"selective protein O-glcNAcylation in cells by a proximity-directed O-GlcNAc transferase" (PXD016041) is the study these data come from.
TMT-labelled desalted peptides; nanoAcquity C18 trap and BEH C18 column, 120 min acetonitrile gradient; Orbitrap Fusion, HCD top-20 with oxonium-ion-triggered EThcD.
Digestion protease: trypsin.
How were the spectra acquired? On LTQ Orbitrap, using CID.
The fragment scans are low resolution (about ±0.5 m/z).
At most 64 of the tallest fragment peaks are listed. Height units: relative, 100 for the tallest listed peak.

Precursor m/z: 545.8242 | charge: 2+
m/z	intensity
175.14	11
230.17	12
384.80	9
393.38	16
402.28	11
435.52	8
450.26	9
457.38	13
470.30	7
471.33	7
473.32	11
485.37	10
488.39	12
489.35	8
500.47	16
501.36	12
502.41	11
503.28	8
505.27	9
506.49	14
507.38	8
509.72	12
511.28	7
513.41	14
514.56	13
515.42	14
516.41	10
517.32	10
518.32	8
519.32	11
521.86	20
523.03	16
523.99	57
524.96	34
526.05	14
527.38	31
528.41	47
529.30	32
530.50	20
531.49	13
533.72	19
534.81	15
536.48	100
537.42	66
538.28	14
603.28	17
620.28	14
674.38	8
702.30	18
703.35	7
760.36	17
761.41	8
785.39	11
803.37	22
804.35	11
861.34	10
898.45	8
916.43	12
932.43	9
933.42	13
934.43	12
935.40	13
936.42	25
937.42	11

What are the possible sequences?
{"(+229.16)-TSANVTIR": "near certain"}

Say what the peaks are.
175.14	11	y1
230.17	12	?
384.80	9	?
393.38	16	?
402.28	11	?
435.52	8	?
450.26	9	?
457.38	13	?
470.30	7	y4-18
471.33	7	?
473.32	11	?
485.37	10	?
488.39	12	y4
489.35	8	?
500.47	16	?
501.36	12	?
502.41	11	?
503.28	8	?
505.27	9	?
506.49	14	?
507.38	8	?
509.72	12	?
511.28	7	?
513.41	14	?
514.56	13	?
515.42	14	?
516.41	10	?
517.32	10	?
518.32	8	?
519.32	11	?
521.86	20	?
523.03	16	?
523.99	57	?
524.96	34	?
526.05	14	?
527.38	31	?
528.41	47	?
529.30	32	?
530.50	20	?
531.49	13	?
533.72	19	?
534.81	15	?
536.48	100	p-18^2
537.42	66	?
538.28	14	?
603.28	17	b4
620.28	14	?
674.38	8	a5
702.30	18	b5
703.35	7	b5 M+1
760.36	17	y7
761.41	8	y7 M+1
785.39	11	b6-18
803.37	22	b6
804.35	11	b6 M+1
861.34	10	?
898.45	8	b7-18
916.43	12	b7
932.43	9	?
933.42	13	?
934.43	12	?
935.40	13	?
936.42	25	?
937.42	11	?

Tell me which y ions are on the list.
y1, y4 and y7.